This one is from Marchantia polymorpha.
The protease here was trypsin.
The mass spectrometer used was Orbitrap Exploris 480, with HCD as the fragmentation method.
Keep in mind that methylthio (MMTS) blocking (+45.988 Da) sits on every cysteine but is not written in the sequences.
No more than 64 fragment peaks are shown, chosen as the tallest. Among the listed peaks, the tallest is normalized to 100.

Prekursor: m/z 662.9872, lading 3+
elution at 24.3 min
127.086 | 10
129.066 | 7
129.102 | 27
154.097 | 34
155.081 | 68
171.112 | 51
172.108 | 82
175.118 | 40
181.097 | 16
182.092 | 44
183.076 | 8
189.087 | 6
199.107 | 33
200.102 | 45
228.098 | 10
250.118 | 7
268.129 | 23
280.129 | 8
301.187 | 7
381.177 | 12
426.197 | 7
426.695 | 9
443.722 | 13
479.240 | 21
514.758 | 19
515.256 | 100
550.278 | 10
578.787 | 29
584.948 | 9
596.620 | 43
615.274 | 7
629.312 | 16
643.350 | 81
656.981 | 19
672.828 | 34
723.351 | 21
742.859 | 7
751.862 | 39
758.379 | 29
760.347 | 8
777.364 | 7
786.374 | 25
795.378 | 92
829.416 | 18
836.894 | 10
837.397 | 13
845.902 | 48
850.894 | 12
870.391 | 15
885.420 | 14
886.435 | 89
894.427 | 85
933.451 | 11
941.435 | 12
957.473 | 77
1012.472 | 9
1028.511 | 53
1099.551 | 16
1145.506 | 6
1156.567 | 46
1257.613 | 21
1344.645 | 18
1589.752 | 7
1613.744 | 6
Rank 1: QAPTSGTSTGAAAGADKPQDR, probability 99%
Modified residues: none; Molecular formula: C79H131N27O33; Intensity explained: 85%; Bond coverage: 17 of 20; Observed mass: 1985.940 Da
Assigned peaks: 129.07 internal-GA | 171.11 internal-PT-28 | 172.11 a2 | 175.12 y1 | 181.10 internal-PT-18 | 182.09 b2-18 | 183.08 b2-17 | 189.09 internal-TS | 199.11 internal-PT | 200.10 b2 | 280.13 b3-17 | 381.18 b4-17 | 443.72 y8(2+) | 479.24 y9(2+) | 514.76 y10(2+) | 515.26 y4 | 550.28 y11(2+) | 578.79 y12(2+) | 596.62 y19(3+) | 629.31 y13(2+) | 643.35 y5 | 656.98 prec-18(3+) | 672.83 y14(2+) | 723.35 y15(2+) | 742.86 y16-18(2+) | 751.86 y16(2+) | 758.38 y6 | 786.37 y17-18(2+) | 795.38 y17(2+) | 829.42 y7 | 836.89 y18-18(2+) | 837.40 y18-18(2+) M+1 | 845.90 y18(2+) | 870.39 b10-18 | 885.42 y19-18(2+) | 886.44 y8 | 894.43 y19(2+) | 941.44 b11-18 | 957.47 y9 | 1012.47 b12-18 | 1028.51 y10 | 1099.55 y11 | 1156.57 y12 | 1257.61 y13 | 1344.65 y14 | 1589.75 y17